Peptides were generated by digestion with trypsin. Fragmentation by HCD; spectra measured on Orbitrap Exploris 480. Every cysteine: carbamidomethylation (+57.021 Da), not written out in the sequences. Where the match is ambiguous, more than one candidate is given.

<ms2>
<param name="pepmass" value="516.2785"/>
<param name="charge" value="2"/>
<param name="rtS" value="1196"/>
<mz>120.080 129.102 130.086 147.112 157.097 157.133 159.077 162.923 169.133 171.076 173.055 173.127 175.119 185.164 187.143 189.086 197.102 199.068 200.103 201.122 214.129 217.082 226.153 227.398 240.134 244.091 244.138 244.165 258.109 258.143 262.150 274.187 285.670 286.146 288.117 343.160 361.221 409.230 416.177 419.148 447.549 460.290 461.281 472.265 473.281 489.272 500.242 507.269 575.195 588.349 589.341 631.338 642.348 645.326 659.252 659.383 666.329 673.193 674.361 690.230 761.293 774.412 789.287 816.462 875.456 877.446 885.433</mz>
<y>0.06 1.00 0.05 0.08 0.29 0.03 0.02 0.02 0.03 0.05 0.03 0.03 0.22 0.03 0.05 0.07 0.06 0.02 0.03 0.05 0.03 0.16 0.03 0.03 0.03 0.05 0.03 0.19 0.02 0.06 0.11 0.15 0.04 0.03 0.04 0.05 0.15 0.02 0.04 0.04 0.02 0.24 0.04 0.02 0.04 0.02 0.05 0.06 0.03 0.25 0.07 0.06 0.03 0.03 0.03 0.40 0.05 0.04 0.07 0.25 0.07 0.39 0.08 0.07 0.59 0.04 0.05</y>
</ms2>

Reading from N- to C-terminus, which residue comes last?
The residue is arginine (R).

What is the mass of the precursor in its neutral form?
By the relation M = (m/z − 1.00728) × 2, M is 1030.542 Da.

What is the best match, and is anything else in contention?
GVTDAQVVSR (almost certain)

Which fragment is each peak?
129.10: a(2); 157.10: b(2); 173.13: int(VT-CO); 175.12: y(1); 189.09: int(TD-CO); 200.10: int(AQ); 201.12: int(VT); 217.08: int(TD); 240.13: b(3)-H2O; 244.14: y(2)-H2O; 258.14: b(3); 262.15: y(2); 285.67: y(5)-H2O 2+; 288.12: int(TDA); 361.22: y(3); 416.18: int(TDAQ); 460.29: y(4); 507.27: precursor-H2O 2+; 588.35: y(5); 642.35: y(6)-NH3; 659.38: y(6); 774.41: y(7); 875.46: y(8)

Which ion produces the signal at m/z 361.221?
m/z 361.221 is y(3): the last 3 residues (VSR), charge 1+.

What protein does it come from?
Glycogen synthase (glgA, P0A6V0, Escherichia coli), residues 50 to 59.

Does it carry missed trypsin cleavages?
It has none.